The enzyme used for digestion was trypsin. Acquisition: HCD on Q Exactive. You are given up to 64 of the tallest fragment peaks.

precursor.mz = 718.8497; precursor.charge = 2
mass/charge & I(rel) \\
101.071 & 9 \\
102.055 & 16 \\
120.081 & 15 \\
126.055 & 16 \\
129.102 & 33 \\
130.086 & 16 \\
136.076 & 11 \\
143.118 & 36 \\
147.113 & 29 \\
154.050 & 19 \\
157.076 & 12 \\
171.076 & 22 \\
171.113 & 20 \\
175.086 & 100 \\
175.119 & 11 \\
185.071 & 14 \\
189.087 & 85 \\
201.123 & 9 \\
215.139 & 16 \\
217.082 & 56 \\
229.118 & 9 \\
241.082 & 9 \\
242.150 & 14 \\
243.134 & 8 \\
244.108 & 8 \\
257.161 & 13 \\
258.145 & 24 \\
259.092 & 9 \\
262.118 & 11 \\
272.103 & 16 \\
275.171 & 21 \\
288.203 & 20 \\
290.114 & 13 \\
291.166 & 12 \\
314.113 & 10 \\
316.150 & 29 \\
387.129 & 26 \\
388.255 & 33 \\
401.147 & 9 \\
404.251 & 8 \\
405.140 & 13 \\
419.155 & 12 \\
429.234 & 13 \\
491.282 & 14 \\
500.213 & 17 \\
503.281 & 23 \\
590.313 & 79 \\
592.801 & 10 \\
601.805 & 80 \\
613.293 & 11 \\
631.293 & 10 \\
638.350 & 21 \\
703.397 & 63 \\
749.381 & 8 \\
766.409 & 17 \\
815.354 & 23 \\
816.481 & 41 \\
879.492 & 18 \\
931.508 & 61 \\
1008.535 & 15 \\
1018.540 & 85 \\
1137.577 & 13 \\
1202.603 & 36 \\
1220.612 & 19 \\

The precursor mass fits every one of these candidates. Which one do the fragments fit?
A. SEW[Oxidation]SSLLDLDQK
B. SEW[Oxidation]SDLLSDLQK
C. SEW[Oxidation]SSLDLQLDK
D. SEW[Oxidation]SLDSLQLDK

Which one? B, SEW[Oxidation]SDLLSDLQK.

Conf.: 0.90
Fragment ions: [(101.071, "imm. Q"), (102.055, "imm. E"), (129.102, "y1-H2O"), (130.086, "y1-NH3"), (147.113, "y1"), (189.087, "a2"), (201.123, "int(LS)"), (217.082, "b2"), (229.118, "int(DL)"), (242.150, "int(LQ)"), (257.161, "y2-H2O"), (258.145, "y2-NH3"), (262.118, "int(W[Oxidation]S-CO)"), (272.103, "int(W[Oxidation]S-H2O)"), (275.171, "y2"), (290.114, "int(W[Oxidation]S)"), (316.150, "int(SDL)"), (387.129, "int(W[Oxidation]SD-H2O)"), (388.255, "y3"), (401.147, "b3-H2O"), (405.140, "int(W[Oxidation]SD)"), (419.155, "b3"), (429.234, "int(SDLL)"), (503.281, "y4"), (590.313, "y5"), (601.805, "y10-H2O++"), (703.397, "y6"), (816.481, "y7"), (931.508, "y8"), (1018.540, "y9"), (1202.603, "y10-H2O"), (1220.612, "y10")]